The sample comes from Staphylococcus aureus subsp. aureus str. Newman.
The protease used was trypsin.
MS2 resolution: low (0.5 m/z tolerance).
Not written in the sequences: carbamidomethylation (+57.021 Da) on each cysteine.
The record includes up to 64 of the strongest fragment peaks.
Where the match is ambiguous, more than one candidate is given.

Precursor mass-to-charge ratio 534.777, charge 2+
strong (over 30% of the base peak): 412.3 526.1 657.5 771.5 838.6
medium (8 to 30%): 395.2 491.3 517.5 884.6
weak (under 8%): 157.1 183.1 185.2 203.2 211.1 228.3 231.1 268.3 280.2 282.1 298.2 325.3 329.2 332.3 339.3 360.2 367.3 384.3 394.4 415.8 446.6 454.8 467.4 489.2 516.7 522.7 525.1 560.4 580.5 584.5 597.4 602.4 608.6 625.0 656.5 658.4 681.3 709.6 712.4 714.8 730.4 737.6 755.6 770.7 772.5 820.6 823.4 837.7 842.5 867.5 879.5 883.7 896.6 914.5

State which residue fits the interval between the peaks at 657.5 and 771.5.
The spacing of 114.0 matches asparagine (N), whose residue mass is 114.0.

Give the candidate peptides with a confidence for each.
1) SPLNPNNFR[+10.0083] (prob. 99%)

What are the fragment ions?
280.2: b3-H2O+
298.2: b3+
329.2: y5++
332.3: y2+
395.2: b4-NH3+
412.3: b4+
491.3: b5-H2O+ or y8++
526.1: p-H2O++
560.4: y4+
657.5: y5+
658.4: y5+ isotope
737.6: b7+
771.5: y6+
772.5: y6+ isotope
884.6: y7+

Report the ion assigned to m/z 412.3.
m/z 412.3 is assigned as b4+, that is, the first 4 residues (SPLN), charge 1+.

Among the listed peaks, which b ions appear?
b3, b4 and b7.

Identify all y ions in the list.
y2, y4, y5, y6 and y7.

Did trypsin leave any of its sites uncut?
None were missed.